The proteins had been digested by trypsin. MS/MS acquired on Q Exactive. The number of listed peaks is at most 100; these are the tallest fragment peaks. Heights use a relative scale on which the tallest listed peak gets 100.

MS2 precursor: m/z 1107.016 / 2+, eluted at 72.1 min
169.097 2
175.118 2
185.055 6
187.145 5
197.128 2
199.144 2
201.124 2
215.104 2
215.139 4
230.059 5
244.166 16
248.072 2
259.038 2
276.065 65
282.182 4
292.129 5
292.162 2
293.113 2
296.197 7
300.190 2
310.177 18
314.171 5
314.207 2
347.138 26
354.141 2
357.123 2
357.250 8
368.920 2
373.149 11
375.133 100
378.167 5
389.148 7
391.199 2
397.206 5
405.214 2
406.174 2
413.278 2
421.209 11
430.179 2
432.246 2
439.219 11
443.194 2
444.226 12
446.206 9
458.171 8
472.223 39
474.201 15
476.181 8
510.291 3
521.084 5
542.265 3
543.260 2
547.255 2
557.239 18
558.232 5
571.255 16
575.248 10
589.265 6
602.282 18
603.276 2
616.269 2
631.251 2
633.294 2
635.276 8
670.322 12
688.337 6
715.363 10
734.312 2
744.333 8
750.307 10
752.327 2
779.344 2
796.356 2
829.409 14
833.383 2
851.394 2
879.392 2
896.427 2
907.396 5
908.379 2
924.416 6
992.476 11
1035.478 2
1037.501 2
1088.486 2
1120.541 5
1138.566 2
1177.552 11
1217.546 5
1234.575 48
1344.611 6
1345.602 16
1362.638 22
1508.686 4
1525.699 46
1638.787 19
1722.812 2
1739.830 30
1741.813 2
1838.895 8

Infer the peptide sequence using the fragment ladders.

The neutral mass of the precursor (m/z 1107.016, 2+) is 2212.017 Da.

Stepping through the y ions from the C-terminus, beginning from water plus a proton (19.018):
y2 310.177: +291.159 = perhaps K + Y (order unknown)
y3 439.219: +129.042 = E
y4 602.282: +163.063 = Y
y5 715.363: +113.081 = L/I
y6 829.409: +114.046 = N
y7 992.476: +163.067 = Y
y8 1120.541: +128.065 = Q
y9 1177.552: +57.011 = G
y10 1234.575: +57.023 = G
y11 1362.638: +128.063 = Q
y12 1525.699: +163.061 = Y
y13 1638.787: +113.088 = L/I
y14 1739.830: +101.043 = T
y15 1838.895: +99.065 = V
Last y -> MH+ (whole peptide): 374.13 = a stretch that the mass alone does not identify

b-ion series, N-terminus onward, starting at 1.007 (a proton):
b2 276.065: +275.058 = perhaps C(+57.02) + D (order unknown)
b3 375.133: +99.068 = V
b4 474.201: +99.068 = V
b5 575.248: +101.047 = T
b6 688.337: +113.089 = L/I
b7 851.394: +163.057 = Y

Result: <gap 275.058>VVTLYQGGQYNLYE<gap 291.159>, incomplete where a mass is shown. L is written for L/I.

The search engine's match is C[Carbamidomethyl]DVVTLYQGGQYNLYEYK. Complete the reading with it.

- C[Carbamidomethyl]D: calculated 275.058, observed 275.058
- YK: calculated 291.158, observed 291.159
Its calculated mass is 2212.015 Da, and the precursor gives 2212.017.

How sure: 0.99
What each peak is: 310.177 [y2] | 439.219 [y3] | 602.282 [y4] | 715.363 [y5] | 829.409 [y6] | 992.476 [y7] | 1120.541 [y8] | 1177.552 [y9] | 1234.575 [y10] | 1362.638 [y11] | 1525.699 [y12] | 1638.787 [y13] | 1739.830 [y14] | 1838.895 [y15] | 276.065 [b2] | 375.133 [b3] | 474.201 [b4] | 575.248 [b5] | 688.337 [b6] | 851.394 [b7] | 421.209 [y3-18] | 1217.546 [y10-17] | 1344.611 [y11-18] | 1345.602 [y11-17] | 1508.686 [y12-17] | 1722.812 [y14-17] | 357.123 [b3-18] | 557.239 [b5-18] | 670.322 [b6-18] | 833.383 [b7-18] | 248.072 [a2] | 347.138 [a3] | 446.206 [a4] | 547.255 [a5] | 187.145 [internal TL-28] | 197.128 [internal TL-18] | 199.144 [internal VV] | 201.124 [internal VT] | 215.104 [internal DV] | 215.139 [internal TL] | 282.182 [internal VVT-18] | 292.129 [internal YQ] | 293.113 [internal YE] | 296.197 [internal VTL-18] | 300.190 [internal VVT] | 314.171 [internal DVV] | 314.207 [internal VTL] | 391.199 [internal YNL] | 405.214 [internal LYQ] | 406.174 [internal QYN] | 413.278 [internal VVTL]